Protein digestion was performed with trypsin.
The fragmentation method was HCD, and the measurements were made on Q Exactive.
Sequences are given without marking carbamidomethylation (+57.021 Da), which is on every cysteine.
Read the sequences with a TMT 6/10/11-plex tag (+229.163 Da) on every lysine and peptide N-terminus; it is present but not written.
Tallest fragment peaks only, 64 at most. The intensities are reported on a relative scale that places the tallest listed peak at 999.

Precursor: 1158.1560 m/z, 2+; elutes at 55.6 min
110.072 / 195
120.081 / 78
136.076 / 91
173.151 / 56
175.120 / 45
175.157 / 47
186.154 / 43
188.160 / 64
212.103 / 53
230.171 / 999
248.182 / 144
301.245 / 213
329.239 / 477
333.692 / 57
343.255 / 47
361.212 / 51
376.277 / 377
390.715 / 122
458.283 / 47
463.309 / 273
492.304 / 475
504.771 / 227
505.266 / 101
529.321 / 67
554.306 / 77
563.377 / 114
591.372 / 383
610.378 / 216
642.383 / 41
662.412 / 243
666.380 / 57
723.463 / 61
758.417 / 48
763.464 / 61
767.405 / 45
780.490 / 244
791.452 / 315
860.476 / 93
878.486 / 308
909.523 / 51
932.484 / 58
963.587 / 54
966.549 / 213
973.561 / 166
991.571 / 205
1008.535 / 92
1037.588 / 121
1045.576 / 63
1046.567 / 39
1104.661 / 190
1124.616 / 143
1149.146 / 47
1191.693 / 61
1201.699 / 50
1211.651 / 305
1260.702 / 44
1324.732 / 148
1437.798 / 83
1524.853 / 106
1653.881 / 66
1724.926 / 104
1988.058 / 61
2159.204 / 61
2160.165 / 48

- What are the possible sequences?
  * VYVAESLISSAGEGLFSK | 99%

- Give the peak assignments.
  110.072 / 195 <?>
120.081 / 78 <imm. F>
136.076 / 91 <imm. Y>
173.151 / 56 <?>
175.120 / 45 <?>
175.157 / 47 <?>
186.154 / 43 <?>
188.160 / 64 <?>
212.103 / 53 <?>
230.171 / 999 <whole tag>
248.182 / 144 <?>
301.245 / 213 <a1>
329.239 / 477 <b1>
333.692 / 57 <?>
343.255 / 47 <?>
361.212 / 51 <?>
376.277 / 377 <y1>
390.715 / 122 <?>
458.283 / 47 <?>
463.309 / 273 <y2>
492.304 / 475 <b2>
504.771 / 227 <?>
505.266 / 101 <?>
529.321 / 67 <?>
554.306 / 77 <y9-NH3++>
563.377 / 114 <a3>
591.372 / 383 <b3>
610.378 / 216 <y3>
642.383 / 41 <?>
662.412 / 243 <b4>
666.380 / 57 <?>
723.463 / 61 <y4>
758.417 / 48 <?>
763.464 / 61 <y5-NH3>
767.405 / 45 <?>
780.490 / 244 <y5>
791.452 / 315 <b5>
860.476 / 93 <b6-H2O>
878.486 / 308 <b6>
909.523 / 51 <y6>
932.484 / 58 <?>
963.587 / 54 <?>
966.549 / 213 <y7>
973.561 / 166 <b7-H2O>
991.571 / 205 <b7>
1008.535 / 92 <?>
1037.588 / 121 <y8>
1045.576 / 63 <?>
1046.567 / 39 <?>
1104.661 / 190 <b8>
1124.616 / 143 <y9>
1149.146 / 47 <prec-H2O++>
1191.693 / 61 <b9>
1201.699 / 50 <?>
1211.651 / 305 <y10>
1260.702 / 44 <b10-H2O>
1324.732 / 148 <y11>
1437.798 / 83 <?>
1524.853 / 106 <y13>
1653.881 / 66 <?>
1724.926 / 104 <y15>
1988.058 / 61 <?>
2159.204 / 61 <?>
2160.165 / 48 <?>

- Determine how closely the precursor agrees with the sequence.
  Error +6.4 ppm vs. calculated m/z 1158.1486.

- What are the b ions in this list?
  b1, b2, b3, b4, b5, b6, b7, b8 and b9.

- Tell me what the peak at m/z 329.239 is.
  What appears at m/z 329.239 is b1, namely the first residue (V), charge 1+.